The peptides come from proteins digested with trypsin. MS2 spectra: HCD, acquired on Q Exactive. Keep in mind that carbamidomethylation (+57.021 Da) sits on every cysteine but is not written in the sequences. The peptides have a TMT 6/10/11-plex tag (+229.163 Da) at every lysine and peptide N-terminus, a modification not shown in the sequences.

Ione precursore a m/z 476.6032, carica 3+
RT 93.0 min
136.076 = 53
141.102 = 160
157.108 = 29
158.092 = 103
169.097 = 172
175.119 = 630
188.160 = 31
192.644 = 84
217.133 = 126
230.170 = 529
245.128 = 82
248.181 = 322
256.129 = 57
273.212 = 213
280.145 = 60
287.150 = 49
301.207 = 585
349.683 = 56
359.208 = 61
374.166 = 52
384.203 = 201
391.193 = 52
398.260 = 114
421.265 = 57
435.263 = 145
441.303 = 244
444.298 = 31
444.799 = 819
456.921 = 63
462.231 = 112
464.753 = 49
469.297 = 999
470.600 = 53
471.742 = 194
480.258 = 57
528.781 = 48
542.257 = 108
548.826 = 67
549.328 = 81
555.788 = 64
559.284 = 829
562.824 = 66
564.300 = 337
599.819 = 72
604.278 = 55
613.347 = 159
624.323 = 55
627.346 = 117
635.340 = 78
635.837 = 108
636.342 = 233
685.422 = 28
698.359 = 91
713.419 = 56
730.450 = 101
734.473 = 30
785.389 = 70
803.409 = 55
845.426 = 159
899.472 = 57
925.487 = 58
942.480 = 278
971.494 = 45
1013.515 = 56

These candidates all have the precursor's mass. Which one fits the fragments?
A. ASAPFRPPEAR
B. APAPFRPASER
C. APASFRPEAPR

Option B: APAPFRPASER.

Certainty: secure
Interpreted peaks: 469.297 is b(3); 559.284 is y(5); 175.119 is y(1); 301.207 is b(1); 230.170 is whole tag; 564.300 is y(10)(2+); 942.480 is y(8)-NH3; 441.303 is a(3); 273.212 is a(1); 471.742 is y(8)-NH3(2+); 169.097 is PA internal; 141.102 is PA-CO internal; 845.426 is y(7)-NH3; 435.263 is b(6)(2+); 217.133 is PF-CO internal; 627.346 is b(10)(2+); 398.260 is b(2); 462.231 is y(4); 542.257 is y(5)-NH3; 158.092 is y(1)-NH3; 698.359 is y(6)-NH3; 245.128 is PF internal; 562.824 is b(9)(2+); 555.788 is y(10)-NH3(2+); 280.145 is y(5)(2+); 480.258 is y(8)(2+); 256.129 is PAS internal; 1013.515 is y(9)-NH3; 349.683 is y(6)-NH3(2+); 713.419 is b(5); 470.600 is prec-H2O(3+); 391.193 is y(3); 374.166 is y(3)-NH3; 157.108 is y(1)-H2O; 685.422 is a(5)